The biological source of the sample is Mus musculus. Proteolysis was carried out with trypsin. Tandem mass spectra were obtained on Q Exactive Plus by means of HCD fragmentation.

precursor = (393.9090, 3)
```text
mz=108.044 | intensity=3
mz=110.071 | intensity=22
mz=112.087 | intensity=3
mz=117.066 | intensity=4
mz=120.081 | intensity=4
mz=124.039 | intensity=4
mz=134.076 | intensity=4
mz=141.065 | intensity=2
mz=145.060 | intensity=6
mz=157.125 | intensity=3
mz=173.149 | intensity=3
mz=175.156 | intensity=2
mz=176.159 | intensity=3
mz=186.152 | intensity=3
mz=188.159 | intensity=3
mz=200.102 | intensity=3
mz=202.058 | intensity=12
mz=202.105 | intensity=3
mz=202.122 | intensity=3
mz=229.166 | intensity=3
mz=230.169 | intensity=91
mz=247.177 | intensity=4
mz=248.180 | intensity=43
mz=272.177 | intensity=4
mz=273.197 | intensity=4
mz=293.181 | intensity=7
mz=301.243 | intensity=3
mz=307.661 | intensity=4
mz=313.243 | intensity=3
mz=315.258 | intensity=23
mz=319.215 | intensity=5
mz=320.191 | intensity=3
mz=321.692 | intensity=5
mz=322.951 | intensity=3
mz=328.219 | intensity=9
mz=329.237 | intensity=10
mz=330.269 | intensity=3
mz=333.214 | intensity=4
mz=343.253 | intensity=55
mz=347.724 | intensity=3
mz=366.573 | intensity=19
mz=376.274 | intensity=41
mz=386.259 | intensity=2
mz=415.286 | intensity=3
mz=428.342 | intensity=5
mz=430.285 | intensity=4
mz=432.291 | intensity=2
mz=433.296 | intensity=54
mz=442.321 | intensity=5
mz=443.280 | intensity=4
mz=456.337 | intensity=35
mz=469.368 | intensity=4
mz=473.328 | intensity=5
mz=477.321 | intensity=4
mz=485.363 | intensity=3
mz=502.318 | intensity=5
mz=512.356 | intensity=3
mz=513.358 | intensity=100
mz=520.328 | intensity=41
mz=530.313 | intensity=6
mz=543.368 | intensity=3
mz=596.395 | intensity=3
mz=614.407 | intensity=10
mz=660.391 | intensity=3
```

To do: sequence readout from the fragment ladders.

The precursor appears at m/z 393.9090 with charge 3+; its neutral mass is 1178.705 Da.

Stepping through the y ions from the C-terminus, beginning from water plus a proton (19.018):
y1 376.274: +357.256 = K(+229.16)
y2 433.296: +57.022 = G
y3 520.328: +87.032 = S
Final y -> MH+: 659.38 = unidentified residues

With a proton (1.007) as the starting point, the b ladder from the N-terminus reads:
b1 343.253: +342.246 = L/I with the terminal +229.16
b2 456.337: +113.084 = L/I
b3 513.358: +57.021 = G
b4 660.391: +147.033 = M(+15.99)
The last b ion falls 501.31 short of MH+ minus water, which corresponds to unidentified residues

Record: peptide [TMT6plex]-LLGM[Oxidation]SGK[TMT6plex], matched; mass 1178.710 Da, calculated. The ladders do not distinguish L from I.

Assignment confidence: almost certain, 99%
Annotation: 376.274 is y1; 433.296 is y2; 520.328 is y3; 343.253 is b1; 456.337 is b2; 513.358 is b3; 660.391 is b4; 415.286 is y2-H2O; 502.318 is y3-H2O; 596.395 is b4-CH4SO; 315.258 is a1; 428.342 is a2; 485.363 is a3; 117.066 is int SG-CO; 145.060 is int SG; 230.169 is cleaved tag